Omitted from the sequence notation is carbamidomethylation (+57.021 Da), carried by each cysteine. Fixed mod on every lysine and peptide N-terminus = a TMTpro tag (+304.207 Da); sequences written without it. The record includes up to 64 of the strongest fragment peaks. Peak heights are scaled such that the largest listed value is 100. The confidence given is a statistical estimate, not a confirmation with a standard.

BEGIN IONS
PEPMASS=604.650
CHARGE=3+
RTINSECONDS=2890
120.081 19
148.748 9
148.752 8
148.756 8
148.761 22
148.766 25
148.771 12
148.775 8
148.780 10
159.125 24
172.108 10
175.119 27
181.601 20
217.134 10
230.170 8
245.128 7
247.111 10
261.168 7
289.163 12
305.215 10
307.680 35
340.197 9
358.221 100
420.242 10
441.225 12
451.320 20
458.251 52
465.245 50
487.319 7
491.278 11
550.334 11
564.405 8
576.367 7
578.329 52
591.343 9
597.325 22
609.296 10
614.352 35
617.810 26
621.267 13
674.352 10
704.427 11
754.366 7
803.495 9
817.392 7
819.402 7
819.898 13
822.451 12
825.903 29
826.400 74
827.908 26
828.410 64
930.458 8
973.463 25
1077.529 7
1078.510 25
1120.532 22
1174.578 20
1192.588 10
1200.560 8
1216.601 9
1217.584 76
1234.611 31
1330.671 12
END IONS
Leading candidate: CLPFFNDRPWR
Estimated probability: 0.99
Modifications: only the fixed ones | Elemental formula: C78[13C]7H123N21[15N]2O19S | Share of listed intensity explained: 51% | Protein match: Laminin subunit gamma-1 (Lamc1, P02468) | Position in protein: 317-327 | Species: Mus musculus | Observed mass: 1810.928 Da | Order taken from the database: P3-F4, F5-D7, P9-W10
Ions assigned:
175.119 → y(1)
458.251 → y(3)
614.352 → y(4)
307.680 → y(4)^2
1234.611 → y(9)
617.810 → y(9)^2
674.352 → y(10)^2
465.245 → b(1)
578.329 → b(2)
822.451 → b(4)
441.225 → y(3)-NH3
597.325 → y(4)-NH3
826.400 → y(6)-NH3
973.463 → y(7)-NH3
1120.532 → y(8)-NH3
1216.601 → y(9)-H2O
1217.584 → y(9)-NH3
609.296 → y(9)-NH3^2
1330.671 → y(10)-NH3
550.334 → a(2)
217.134 → PF-CO internal
245.128 → PF internal
621.267 → PFFND internal
120.081 → immonium F
305.215 → cleaved tag

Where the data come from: The sample under study is from Mus musculus. Recorded for this sample: multiplex: pooled TMTpro-16plex channels of mixed experimental conditions. The proteins had been digested by trypsin. Instrument used: Orbitrap Eclipse. Fragmentation used: HCD.